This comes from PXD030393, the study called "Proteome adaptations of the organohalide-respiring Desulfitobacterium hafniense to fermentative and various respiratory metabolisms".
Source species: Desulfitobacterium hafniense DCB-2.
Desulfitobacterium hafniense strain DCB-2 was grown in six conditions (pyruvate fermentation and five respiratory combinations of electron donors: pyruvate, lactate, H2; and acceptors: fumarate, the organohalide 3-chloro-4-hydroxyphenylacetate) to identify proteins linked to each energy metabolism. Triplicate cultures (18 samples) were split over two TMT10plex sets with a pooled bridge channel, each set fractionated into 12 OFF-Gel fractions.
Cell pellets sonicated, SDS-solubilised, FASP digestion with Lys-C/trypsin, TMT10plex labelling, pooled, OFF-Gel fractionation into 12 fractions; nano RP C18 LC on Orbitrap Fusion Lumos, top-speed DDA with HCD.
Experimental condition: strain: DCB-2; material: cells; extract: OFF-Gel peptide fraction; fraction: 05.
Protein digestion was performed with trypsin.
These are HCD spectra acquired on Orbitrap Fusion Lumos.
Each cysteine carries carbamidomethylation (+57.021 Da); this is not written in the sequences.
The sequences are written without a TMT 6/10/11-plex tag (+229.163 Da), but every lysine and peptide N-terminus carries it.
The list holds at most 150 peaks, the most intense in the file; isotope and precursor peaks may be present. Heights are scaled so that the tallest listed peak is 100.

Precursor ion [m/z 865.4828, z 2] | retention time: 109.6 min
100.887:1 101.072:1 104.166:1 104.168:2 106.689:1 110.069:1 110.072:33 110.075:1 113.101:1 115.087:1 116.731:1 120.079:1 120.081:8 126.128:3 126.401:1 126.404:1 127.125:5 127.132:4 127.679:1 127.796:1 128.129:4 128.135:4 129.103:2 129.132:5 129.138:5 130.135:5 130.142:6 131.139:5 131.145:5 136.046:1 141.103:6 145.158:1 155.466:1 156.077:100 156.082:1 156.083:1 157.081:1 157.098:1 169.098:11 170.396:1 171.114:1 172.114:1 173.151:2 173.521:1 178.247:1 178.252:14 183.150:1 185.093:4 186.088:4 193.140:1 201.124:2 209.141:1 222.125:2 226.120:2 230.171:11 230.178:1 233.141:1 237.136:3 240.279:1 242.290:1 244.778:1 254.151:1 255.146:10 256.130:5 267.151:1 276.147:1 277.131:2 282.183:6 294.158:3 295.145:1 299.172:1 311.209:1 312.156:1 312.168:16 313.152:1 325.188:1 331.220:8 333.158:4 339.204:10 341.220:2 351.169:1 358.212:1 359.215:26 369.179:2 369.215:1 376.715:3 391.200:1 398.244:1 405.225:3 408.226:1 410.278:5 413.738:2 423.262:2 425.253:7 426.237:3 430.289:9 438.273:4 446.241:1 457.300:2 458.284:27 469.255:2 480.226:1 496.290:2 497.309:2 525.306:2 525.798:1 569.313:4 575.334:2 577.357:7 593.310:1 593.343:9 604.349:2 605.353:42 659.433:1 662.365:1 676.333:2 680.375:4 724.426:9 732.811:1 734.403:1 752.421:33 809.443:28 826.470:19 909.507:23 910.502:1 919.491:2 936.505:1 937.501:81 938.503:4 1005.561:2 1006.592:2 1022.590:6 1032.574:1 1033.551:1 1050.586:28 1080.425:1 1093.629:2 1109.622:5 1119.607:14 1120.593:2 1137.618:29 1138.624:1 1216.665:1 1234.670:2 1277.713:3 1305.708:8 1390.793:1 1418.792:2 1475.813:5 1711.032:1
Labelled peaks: y1 +H 156.077 | y2 +V 255.146 | y3 +G 312.168 | y4 +L 425.253 | y5 +A 496.290 | y6 +P 593.343 | y7 +S 680.375 | b1 +E 359.215 | b2 +V 458.284 | b3 +F 605.353 | b4 +F 752.421 | b5 +G 809.443 | b6 +Q 937.501 | b7 +I 1050.586 | b8 +S 1137.618 | b9 +P 1234.670 | b10 +A 1305.708 | b11 +L 1418.792 | b12 +G 1475.813 | y2-H2O 237.136 | y3-H2O 294.158 | y7-H2O 662.365 | b4-H2O 734.403 | b6-H2O 919.491 | b7-H2O 1032.574 | b7-NH3 1033.551 | b8-H2O 1119.607 | b8-NH3 1120.593 | b9-H2O 1216.665 | a1 331.220 | a2 430.289 | a3 577.357 | a4 724.426 | a6 909.507 | a7 1022.590 | a8 1109.622 | a10 1277.713 | a11 1390.793 | internal GV-CO 129.103 | internal PA-CO 141.103 | internal GV 157.098 | internal PA 169.098 | internal LG 171.114 | internal SP 185.093 | internal GQ 186.088 | internal IS 201.124 | internal SPA 256.130 | internal FF-CO 267.151 | internal PAL 282.183 | internal FF 295.145 | internal GQI 299.172 | internal FGQ 333.158 | internal PALG 339.204 | internal ALGV 341.220 | internal ISPA 369.215 | internal QISP 426.237 | internal PALGV 438.273 | internal FGQI 446.241 | internal FFGQ 480.226 | Q immonium 101.072 | H immonium 110.072 | F immonium 120.081 | cleaved tag 230.171 | reporter ion 126.128 | reporter ion 127.125 | reporter ion 127.132 | reporter ion 128.129 | reporter ion 128.135 | reporter ion 129.132 | reporter ion 129.138 | reporter ion 130.135 | reporter ion 130.142 | reporter ion 131.139 | reporter ion 131.145 | y1 isotope 157.081 | a6 isotope 910.502 | b6 isotope 938.503 | b8 isotope 1138.624
Rank 1: EVFFGQISPALGVH (99%)
Elemental formula: C79[13C]4H125N18[15N]O21; Explained intensity: 86%; Bond coverage: 13 of 13; Taxon: Desulfitobacterium hafniense; Measured neutral mass: 1728.951 Da; Cleavage: one end was not made by the enzyme